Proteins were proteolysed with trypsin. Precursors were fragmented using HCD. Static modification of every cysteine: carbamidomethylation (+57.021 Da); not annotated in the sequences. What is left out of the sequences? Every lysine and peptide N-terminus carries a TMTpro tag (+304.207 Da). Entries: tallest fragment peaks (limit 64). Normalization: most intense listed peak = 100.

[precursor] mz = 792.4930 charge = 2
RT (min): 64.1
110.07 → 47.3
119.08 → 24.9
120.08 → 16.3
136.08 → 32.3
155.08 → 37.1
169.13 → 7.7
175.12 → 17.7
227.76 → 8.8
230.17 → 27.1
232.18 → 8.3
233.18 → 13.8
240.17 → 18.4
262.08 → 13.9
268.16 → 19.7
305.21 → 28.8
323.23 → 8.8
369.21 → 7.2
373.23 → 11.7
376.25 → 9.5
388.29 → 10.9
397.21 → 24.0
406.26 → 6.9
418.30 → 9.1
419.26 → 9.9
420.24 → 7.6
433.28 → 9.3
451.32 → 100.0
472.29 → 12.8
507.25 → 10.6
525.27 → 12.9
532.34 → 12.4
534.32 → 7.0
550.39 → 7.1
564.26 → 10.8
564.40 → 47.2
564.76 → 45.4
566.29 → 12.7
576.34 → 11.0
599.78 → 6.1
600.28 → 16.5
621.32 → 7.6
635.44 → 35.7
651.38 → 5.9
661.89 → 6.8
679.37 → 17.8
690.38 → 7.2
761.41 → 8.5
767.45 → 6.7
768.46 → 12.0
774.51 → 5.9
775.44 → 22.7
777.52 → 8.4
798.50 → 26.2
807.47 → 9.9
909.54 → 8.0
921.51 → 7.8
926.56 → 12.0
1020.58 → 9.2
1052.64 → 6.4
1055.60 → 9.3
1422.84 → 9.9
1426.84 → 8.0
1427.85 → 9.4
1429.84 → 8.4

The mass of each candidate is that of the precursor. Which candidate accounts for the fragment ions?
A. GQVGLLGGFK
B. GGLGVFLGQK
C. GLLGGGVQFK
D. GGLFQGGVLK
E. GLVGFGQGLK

Answer D: GGLFQGGVLK. How many b and y ions does each candidate match? 1 for A, 4 for B, 1 for C, 9 for D and 3 for E.

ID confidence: 99%
Marked peaks:
451.32	y1
564.40	y2
305.21	whole tag
120.08	immonium F
532.34	b3
807.47	b5
419.26	b2
1020.58	b8
777.52	y5
921.51	b7
1052.64	y7